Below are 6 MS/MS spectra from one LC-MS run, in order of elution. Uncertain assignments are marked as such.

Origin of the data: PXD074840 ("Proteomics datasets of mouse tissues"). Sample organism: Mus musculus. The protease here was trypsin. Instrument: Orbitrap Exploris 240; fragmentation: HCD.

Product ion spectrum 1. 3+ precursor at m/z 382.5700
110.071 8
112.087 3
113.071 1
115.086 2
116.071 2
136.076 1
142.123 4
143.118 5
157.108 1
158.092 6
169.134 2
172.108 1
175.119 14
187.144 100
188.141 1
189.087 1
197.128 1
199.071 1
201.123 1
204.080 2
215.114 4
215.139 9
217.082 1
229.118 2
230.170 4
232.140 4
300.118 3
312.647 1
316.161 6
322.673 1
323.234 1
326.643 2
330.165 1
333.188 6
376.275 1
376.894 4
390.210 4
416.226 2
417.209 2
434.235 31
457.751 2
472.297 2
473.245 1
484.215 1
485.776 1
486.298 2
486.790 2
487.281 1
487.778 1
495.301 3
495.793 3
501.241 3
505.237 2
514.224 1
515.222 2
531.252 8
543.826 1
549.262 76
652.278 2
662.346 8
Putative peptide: [TMT6plex]-ARAALTSAR
How sure: doubtful, 20%
Close rivals: RQSEIK[TMT6plex]R (doubtful, 15%); anything else (leaning, 65%)
More than one sequence is compatible with the scan.
Matched peaks for the first candidate:
434.235  y4
175.119  y1
333.188  y3
158.092  y1-NH3
316.161  y3-NH3
376.894  prec-NH3^3+
230.170  tag ion
112.087  Imm-R-NH3
486.298  b8^2+
417.209  y4-NH3
416.226  y4-H2O
157.108  y1-H2O

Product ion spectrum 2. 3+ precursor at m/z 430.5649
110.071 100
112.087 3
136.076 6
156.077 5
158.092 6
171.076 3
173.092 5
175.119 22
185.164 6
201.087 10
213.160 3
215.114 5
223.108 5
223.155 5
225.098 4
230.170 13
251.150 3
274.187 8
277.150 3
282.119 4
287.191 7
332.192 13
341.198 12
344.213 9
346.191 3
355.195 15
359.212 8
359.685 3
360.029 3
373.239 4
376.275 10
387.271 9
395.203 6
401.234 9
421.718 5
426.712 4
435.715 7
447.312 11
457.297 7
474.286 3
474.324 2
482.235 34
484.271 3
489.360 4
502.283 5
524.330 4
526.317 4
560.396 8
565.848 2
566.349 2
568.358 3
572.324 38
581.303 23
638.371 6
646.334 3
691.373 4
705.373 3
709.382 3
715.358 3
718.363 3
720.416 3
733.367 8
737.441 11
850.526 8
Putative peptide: [TMT6plex]-NLN[Deamidated]HVSYGR
How sure: confident, 99%
Close rivals: n/a
Matched peaks:
110.071  Imm-H
572.324  b3
482.235  y4
581.303  y5
175.119  y1
355.195  b4^2+
230.170  tag ion
344.213  b1
457.297  b2
395.203  y3
158.092  y1-NH3
136.076  Imm-Y
215.114  y2-NH3
691.373  b4-H2O
359.685  y6^2+
112.087  Imm-R-NH3
709.382  b4
346.191  b4-H2O^2+
718.363  y6

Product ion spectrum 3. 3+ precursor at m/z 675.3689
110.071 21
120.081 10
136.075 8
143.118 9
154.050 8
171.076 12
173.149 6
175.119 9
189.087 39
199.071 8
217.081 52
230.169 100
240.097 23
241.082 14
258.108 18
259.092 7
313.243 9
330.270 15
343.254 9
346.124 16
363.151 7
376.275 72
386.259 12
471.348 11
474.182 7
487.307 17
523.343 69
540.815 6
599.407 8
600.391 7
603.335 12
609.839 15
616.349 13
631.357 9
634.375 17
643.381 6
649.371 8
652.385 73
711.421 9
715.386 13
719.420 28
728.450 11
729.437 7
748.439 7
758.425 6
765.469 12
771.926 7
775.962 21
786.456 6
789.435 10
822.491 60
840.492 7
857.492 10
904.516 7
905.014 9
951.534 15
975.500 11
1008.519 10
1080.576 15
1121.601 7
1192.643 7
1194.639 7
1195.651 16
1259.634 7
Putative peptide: SEEQLK[TMT6plex]EEGIEFK[TMT6plex]
How sure: confident, 99%
Close rivals: n/a
Matched peaks:
230.169  tag ion
652.385  y3
376.275  y1
523.343  y2
822.491  y5
217.081  b2
189.087  a2
719.420  y8^2+
240.097  internal EQ-H2O
775.962  y9^2+
258.108  internal EQ
487.307  internal K[TMT6plex]E
634.375  y3-H2O
346.124  b3
951.534  y6
1080.576  y7
241.082  internal EE-H2O
616.349  internal K[TMT6plex]EE
765.469  y4
728.450  internal EQLK[TMT6plex]
471.348  internal LK[TMT6plex]
120.081  Imm-F
905.014  y11^2+ 13C
599.407  internal QLK[TMT6plex]
199.071  b2-H2O
729.437  internal LK[TMT6plex]EE
600.391  internal LK[TMT6plex]E
259.092  internal EE
1259.634  b9
904.516  y11^2+
474.182  b4
748.439  y4-NH3

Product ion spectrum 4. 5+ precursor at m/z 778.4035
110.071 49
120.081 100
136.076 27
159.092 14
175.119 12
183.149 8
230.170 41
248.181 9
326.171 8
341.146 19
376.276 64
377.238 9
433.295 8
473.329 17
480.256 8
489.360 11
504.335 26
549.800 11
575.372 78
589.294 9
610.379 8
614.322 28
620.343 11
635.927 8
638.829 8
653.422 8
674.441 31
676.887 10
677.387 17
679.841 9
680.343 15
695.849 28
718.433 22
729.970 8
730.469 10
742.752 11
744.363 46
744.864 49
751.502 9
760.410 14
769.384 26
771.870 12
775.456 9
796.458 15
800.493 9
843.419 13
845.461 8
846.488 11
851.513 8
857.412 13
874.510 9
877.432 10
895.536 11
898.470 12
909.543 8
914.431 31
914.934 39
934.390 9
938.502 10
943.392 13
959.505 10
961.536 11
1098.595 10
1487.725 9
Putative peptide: [TMT6plex]-FRQDSNEAVGGFFSQIGQLYMVHHLWAYK[TMT6plex] with an M+1 precursor
How sure: fairly confident, 85%
Close rivals: anything else (doubtful, 15%)
Matched peaks:
120.081  Imm-F
376.276  y1
110.071  Imm-H
230.170  tag ion
695.849  b11^2+
136.076  Imm-Y
769.384  b12^2+
796.458  y4
159.092  Imm-W
877.432  b14-H2O^2+
377.238  b1
589.294  b8^2+
845.461  y11^2+
638.829  b9^2+
610.379  y3
909.543  y5

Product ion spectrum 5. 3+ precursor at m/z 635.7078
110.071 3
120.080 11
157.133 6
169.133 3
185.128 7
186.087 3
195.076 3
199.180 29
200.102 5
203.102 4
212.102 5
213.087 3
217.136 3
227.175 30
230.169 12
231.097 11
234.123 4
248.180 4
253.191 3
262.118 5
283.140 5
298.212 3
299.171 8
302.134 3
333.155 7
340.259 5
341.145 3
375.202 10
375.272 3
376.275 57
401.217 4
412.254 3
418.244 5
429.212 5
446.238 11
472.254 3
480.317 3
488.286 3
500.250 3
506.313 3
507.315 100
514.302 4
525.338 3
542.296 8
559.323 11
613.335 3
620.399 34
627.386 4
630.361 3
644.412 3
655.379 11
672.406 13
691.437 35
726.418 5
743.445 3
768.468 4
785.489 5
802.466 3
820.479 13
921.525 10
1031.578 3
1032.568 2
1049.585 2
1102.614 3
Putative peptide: ILLANFLAQTEALMK[TMT6plex]
How sure: confident, 99%
Close rivals: n/a
Matched peaks:
507.315  y2
376.275  y1
691.437  y4
620.399  y3
227.175  b2
199.180  a2
672.406  b6
820.479  y5
230.169  tag ion
655.379  b6-NH3
120.080  Imm-F
231.097  internal TE
446.238  internal LANF
921.525  y6
375.202  internal NFL
299.171  internal LAN
185.128  internal LA
333.155  internal ANF
157.133  internal LA-CO
262.118  internal NF
785.489  b7
200.102  internal AQ
340.259  b3
203.102  internal TE-CO
234.123  internal NF-CO
768.468  b7-NH3
302.134  internal TEA
186.087  internal AN
644.412  a6
802.466  y5-H2O
1031.578  y7-H2O
298.212  internal LLA
525.338  b5
213.087  internal TE-H2O
412.254  internal LLAN
1102.614  y8-H2O
1049.585  y7

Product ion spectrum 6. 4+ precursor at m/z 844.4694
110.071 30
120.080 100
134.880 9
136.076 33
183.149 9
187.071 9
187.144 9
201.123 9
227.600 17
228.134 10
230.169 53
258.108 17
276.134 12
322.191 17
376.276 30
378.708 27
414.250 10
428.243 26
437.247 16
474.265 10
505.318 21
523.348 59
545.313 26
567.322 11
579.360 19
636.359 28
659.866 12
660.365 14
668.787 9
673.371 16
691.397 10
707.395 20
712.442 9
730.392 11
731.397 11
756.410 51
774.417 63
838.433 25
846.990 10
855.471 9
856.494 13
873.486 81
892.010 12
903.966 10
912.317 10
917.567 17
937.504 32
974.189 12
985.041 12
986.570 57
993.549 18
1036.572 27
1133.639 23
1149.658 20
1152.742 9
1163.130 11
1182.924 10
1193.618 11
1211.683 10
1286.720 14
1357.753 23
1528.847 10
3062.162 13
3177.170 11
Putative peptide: [TMT6plex]-LSDQTVLFQGAGEAALGIAH[Oxidation]LVVMAMEK[TMT6plex] with an M+1 precursor
How sure: fairly confident, 90%
Close rivals: n/a
Matched peaks:
120.080  Imm-F
873.486  b6
774.417  b5
986.570  b7
230.169  tag ion
756.410  b5-H2O
937.504  y6
110.071  Imm-H
376.276  y1
636.359  y3
1036.572  y7
545.313  b3
838.433  y5
1133.639  b8
505.318  y2
1149.658  y8
707.395  y4
258.108  internal AGE
673.371  b4
437.247  internal AH[Oxidation]LV
276.134  internal FQ
201.123  internal TV
855.471  b6-H2O
187.071  internal GE